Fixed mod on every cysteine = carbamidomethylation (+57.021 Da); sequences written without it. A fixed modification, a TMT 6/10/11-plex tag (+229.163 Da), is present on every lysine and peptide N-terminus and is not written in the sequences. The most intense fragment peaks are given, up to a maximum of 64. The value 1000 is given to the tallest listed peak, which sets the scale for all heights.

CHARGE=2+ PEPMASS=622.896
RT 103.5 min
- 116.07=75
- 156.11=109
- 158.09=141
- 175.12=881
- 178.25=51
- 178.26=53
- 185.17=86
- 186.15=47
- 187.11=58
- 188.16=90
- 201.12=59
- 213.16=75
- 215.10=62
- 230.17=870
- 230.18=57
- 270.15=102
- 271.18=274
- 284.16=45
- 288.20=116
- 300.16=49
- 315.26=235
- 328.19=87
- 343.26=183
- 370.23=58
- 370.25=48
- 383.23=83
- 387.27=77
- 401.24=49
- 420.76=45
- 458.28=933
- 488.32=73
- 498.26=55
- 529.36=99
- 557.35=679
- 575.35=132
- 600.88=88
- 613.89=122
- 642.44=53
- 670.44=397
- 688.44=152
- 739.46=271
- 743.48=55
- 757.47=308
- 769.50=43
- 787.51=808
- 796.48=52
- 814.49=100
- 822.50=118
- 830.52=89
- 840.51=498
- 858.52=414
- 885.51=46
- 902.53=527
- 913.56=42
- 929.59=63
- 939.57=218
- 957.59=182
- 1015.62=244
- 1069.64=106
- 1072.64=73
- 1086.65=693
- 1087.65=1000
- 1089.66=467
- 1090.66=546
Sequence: IDVISTVIR
Confidence: 0.99
Modifications: only the fixed ones | Calculated monoisotopic mass: 1243.7703 Da | Share of listed intensity explained: 68% | Bonds covered: 8 of 8 | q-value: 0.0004 | From protein: FAD-dependent pyridine nucleotide-disulphide oxidoreductase (Dhaf_1505, B8FP32) | Species: Desulfitobacterium hafniense | Neutral mass: 1243.777 Da | Order taken from the database: none
Fragment matches:
158.09,y1-NH3
175.12,y1
185.17,internal VI-CO
187.11,internal DV-CO
201.12,internal IS
213.16,internal VI
215.10,internal DV
230.17,cleaved tag
271.18,y2-NH3
288.20,y2
315.26,a1
328.19,internal DVI
343.26,b1
370.25,y3-NH3
387.27,y3
401.24,internal VIST
458.28,b2
488.32,y4
529.36,a3
557.35,b3
575.35,y5
613.89,precursor-H2O(2+)
642.44,a4
670.44,b4
688.44,y6
739.46,b5-H2O
757.47,b5
769.50,y7-H2O
787.51,y7
830.52,a6
840.51,b6-H2O
858.52,b6
885.51,y8-NH3
902.53,y8
929.59,a7
939.57,b7-H2O
957.59,b7

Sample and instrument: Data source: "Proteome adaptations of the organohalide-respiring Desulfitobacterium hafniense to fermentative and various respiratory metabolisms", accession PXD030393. The sample is from Desulfitobacterium hafniense DCB-2. Conditions of this sample: strain: DCB-2; material: cells; extract: OFF-Gel peptide fraction; fraction: 06. Proteins were proteolysed with trypsin. MS/MS on Orbitrap Fusion Lumos, fragmentation by HCD.